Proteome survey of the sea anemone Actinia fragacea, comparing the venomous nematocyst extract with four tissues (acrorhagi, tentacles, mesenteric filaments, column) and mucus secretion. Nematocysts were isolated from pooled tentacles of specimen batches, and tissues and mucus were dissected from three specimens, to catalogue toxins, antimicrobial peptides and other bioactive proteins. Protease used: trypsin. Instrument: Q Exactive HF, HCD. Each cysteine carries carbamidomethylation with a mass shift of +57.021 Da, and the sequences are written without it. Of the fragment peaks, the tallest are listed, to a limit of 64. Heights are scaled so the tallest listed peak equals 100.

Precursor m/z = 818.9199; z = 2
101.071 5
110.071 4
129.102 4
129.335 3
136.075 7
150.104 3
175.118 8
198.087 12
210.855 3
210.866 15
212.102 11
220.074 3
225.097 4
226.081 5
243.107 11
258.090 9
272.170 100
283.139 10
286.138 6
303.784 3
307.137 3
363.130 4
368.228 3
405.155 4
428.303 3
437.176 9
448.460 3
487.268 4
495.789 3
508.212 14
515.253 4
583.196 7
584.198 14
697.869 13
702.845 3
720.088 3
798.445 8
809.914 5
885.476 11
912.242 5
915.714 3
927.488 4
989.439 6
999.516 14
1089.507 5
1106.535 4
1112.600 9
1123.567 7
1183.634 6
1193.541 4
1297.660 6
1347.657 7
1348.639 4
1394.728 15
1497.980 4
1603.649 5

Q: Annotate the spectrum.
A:
101.071: a1
175.118: y1
212.102: int(NP)
225.097: b2-H2O
226.081: b2-NH3
243.107: b2
272.170: y2
283.139: int(PNA)
437.176: b4-NH3
508.212: b5-NH3
515.253: y4
697.869: y13(2+)
798.445: y7
809.914: prec-H2O(2+)
885.476: y8
999.516: y9
1112.600: y10
1183.634: y11
1347.657: b13-H2O
1348.639: b13-NH3
1394.728: y13

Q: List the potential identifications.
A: QNPNALNSGLLQDPR - 0.99